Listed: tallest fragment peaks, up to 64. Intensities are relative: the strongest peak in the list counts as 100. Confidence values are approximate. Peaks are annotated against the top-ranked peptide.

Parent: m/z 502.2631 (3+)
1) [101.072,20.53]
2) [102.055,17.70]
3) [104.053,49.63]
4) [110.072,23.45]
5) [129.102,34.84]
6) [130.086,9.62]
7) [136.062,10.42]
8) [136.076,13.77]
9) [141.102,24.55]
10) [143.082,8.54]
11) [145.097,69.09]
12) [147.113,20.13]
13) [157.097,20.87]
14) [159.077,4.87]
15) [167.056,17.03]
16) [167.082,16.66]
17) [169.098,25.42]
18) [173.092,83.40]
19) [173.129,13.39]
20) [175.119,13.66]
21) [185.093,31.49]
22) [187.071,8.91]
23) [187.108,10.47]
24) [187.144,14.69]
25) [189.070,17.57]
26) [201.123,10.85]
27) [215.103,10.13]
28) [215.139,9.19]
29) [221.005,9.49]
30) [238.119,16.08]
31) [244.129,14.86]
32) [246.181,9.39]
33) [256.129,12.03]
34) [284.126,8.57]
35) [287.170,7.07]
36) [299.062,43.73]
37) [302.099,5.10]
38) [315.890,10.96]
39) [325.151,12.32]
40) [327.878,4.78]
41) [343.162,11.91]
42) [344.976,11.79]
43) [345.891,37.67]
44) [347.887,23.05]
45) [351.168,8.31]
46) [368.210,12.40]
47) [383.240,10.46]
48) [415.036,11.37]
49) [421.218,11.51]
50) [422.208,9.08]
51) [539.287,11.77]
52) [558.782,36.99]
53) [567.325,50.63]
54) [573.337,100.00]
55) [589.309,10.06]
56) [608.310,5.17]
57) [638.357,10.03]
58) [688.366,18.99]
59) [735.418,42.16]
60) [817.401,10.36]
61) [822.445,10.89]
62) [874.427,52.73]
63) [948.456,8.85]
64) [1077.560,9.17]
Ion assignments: b(2) 173.092 | a(2) 145.097 | y(5) 567.325 | y(7) 735.418 | y(1)-H2O 129.102 | Imm-H 110.072 | y(1) 147.113 | internal-APS-H2O 238.119 | b(3) 244.129 | y(7)++ 368.210 | internal-APS 256.129 | internal-SPSA 343.162 | y(11)++ 539.287 | internal-PSHV 421.218 | y(8) 822.445 | y(3) 383.240 | internal-PAPSHV 589.309 | y(6) 638.357 | y(1)-NH3 130.086 | y(2) 246.181 | y(11) 1077.560
Peptide call: TAAPSPSASPAPSHVK (confident, 99%)
Mods: none; Formula: C65H105N19O22; Calculated monoisotopic mass: 1503.7682 Da; Explained intensity: 37%; Cleavages seen: 10 of 15; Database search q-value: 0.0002

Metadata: Sample origin: Drosophila melanogaster. The protease used was trypsin. Mass spectrometer Q Exactive, fragmentation HCD.